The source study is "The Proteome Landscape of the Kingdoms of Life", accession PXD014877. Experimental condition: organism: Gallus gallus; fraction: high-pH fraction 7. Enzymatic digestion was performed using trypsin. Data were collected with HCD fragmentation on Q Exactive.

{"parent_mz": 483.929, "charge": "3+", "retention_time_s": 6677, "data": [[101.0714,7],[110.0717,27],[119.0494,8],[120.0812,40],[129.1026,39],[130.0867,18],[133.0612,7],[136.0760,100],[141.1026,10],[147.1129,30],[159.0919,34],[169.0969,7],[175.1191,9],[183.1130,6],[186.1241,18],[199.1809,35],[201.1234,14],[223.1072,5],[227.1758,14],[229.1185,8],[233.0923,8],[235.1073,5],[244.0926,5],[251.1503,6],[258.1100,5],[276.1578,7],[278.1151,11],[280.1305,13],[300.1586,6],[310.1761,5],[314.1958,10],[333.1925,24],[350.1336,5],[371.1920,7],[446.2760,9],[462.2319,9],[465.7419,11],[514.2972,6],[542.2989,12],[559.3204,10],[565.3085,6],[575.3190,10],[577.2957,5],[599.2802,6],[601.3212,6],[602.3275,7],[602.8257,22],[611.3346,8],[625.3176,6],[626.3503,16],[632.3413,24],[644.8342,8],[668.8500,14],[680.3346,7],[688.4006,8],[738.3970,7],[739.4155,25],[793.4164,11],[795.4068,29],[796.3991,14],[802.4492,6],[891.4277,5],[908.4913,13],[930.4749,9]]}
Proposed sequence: IDQK[Carbamidomethyl]IYGELWK - 75%
Neutral mass: 1448.765 Da
What each peak is:
| m/z | ion |
|---|---|
| 136.0760 | immonium Y |
| 129.1026 | y1-H2O |
| 159.0919 | immonium W |
| 147.1129 | y1 |
| 795.4068 | y6 |
| 632.3413 | y5 |
| 333.1925 | y2 |
| 602.8257 | y9-NH3^2 |
| 130.0867 | y1-NH3 |
| 668.8500 | y10^2 |
| 201.1234 | a2 |
| 908.4913 | y7 |
| 542.2989 | b4 |
| 575.3190 | y4 |
| 446.2760 | y3 |
| 229.1185 | b2 |
| 611.3346 | y9^2 |
| 602.3275 | y9-H2O^2 |
| 101.0714 | immonium Q |
| 514.2972 | a4 |
| 300.1586 | int(GEL) |
| 244.0926 | int(DQ) |
| 350.1336 | int(YGE) |